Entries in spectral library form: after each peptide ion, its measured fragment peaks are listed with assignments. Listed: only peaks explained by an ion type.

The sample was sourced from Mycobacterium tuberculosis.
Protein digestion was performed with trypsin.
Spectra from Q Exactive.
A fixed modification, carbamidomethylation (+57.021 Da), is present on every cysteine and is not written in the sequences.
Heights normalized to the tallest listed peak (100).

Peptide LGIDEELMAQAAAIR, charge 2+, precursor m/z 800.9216
101.071 / 18 "imm. Q",
143.118 / 27 "a2",
171.113 / 27 "b2",
175.118 / 100 "y1",
286.137 / 16 "int GID",
399.223 / 24 "b4",
487.200 / 18 "int IDEE",
700.415 / 42 "y7",
831.437 / 58 "y8",
944.523 / 59 "y9",
1073.578 / 31 "y10",
1202.622 / 20 "y11",
1317.631 / 25 "y12"
Assignment confidence: 99%

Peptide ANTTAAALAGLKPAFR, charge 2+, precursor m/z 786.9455
175.118 / 50 "y1",
186.087 / 31 "b2",
490.273 / 54 "y4",
859.513 / 100 "y8",
972.589 / 52 "y9",
1043.631 / 42 "y10",
1114.676 / 54 "y11",
1185.700 / 32 "y12",
1186.708 / 35 "y12 M+1"
Assignment confidence: 99%

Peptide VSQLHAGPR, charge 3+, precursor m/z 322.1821
110.071 / 96 "imm. H",
159.114 / 16 "a2",
175.118 / 82 "y1",
209.103 / 16 "int HA",
216.097 / 83 "int SQ",
329.190 / 52 "y3",
400.227 / 100 "y4",
537.283 / 96 "y5",
650.375 / 74 "y6"
Assignment confidence: 99%